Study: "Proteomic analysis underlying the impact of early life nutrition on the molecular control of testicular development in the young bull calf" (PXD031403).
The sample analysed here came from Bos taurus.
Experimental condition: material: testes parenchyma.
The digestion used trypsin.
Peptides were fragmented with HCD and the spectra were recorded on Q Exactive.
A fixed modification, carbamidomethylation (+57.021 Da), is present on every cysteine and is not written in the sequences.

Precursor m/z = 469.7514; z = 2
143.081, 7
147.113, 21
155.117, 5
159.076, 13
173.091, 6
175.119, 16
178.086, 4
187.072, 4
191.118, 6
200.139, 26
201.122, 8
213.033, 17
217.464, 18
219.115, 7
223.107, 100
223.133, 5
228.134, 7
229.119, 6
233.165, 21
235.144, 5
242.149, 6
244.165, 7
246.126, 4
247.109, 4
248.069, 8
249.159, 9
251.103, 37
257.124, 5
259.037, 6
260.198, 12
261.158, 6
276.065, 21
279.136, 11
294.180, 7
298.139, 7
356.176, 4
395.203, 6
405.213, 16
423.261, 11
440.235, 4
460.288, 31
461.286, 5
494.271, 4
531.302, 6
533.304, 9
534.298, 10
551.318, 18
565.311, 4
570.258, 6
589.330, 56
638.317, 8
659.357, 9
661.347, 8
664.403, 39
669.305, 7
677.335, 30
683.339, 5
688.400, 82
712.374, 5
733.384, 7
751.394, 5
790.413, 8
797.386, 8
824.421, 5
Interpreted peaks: 175.119 -> y1 +R, 460.288 -> y4 +SVV, 589.330 -> y5 +E, 688.400 -> y6 +V, 251.103 -> b2 +SY, 223.107 -> a2
First choice: SYVESVVR
P(correct): 99%
Modified residues: none
Elemental formula: C41H67N11O14
Calculated monoisotopic mass: 937.4869 Da
Share of listed intensity explained: 37%
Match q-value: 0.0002
Protein match: Tensin-1 (TNS1, Q9GLM4)
Protein's organism: Bos taurus
Measured neutral mass: 937.488 Da
Stretches of unproven order: S1-Y2, S5-V7
Likely co-fragmented peptide: NNFAVGYR (2+, m/z 470.73): 395.203 -> y3, 494.271 -> y4, 565.311 -> y5, 712.374 -> y6